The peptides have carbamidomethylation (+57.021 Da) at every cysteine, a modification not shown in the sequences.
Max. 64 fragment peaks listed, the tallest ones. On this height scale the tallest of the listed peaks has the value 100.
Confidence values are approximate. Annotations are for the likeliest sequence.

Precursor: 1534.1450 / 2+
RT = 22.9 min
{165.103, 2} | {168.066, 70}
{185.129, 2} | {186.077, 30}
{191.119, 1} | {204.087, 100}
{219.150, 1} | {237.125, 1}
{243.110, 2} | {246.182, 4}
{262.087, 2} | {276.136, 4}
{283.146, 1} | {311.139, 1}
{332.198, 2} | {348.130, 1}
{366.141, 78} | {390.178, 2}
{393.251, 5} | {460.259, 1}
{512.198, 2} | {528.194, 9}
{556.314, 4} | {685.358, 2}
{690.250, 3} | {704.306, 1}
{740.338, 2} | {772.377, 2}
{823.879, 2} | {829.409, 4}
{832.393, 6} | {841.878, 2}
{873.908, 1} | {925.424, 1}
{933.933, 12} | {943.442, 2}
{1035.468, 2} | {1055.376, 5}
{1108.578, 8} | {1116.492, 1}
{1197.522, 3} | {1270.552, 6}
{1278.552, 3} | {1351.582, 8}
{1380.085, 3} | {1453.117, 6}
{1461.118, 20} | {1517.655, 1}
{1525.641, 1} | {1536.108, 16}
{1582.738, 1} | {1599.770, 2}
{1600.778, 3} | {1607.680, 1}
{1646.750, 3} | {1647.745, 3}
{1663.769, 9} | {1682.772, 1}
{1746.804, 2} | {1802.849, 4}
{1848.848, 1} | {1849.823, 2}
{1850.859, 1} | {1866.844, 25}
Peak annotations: 204.087 = ox HexNAc | 366.141 = ox HexHexNAc | 168.066 = ox HexNAc-2H2O | 186.077 = ox HexNAc-H2O | 1866.844 = Y1 | 933.933 = Y1^2 | 1663.769 = Y0 | 528.194 = ox Hex2HexNAc | 832.393 = Y0^2 | 393.251 = y3 | 829.409 = y7 | 246.182 = y2 | 556.314 = y4 | 276.136 = internal FQ | 1197.522 = Y4^2 | 1278.552 = Y5^2 | 1035.468 = Y2^2 | 262.087 = internal NM[Oxidation] | 512.198 = ox HexHexNAcFuc | 185.129 = b2 | 685.358 = y5 | 243.110 = internal QN | 740.338 = y12^2 | 390.178 = internal FQN | 332.198 = b3 | 943.442 = y8 | 772.377 = y6 | 704.306 = b6-NH3 | 1116.492 = Y3^2 | 311.139 = internal YF | 283.146 = internal YF-CO | 1517.655 = b13 | 460.259 = b4
Peptide call: LAFQNM[Oxidation]NGSEYFVK, glycosylated (about 1404 Da of glycan, composition uncertain)
Est. probability: 0.90

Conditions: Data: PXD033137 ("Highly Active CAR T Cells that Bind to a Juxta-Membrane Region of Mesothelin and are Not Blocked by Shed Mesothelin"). Organism(s): Homo sapiens. Enzyme: trypsin. MS instrument: Orbitrap Fusion.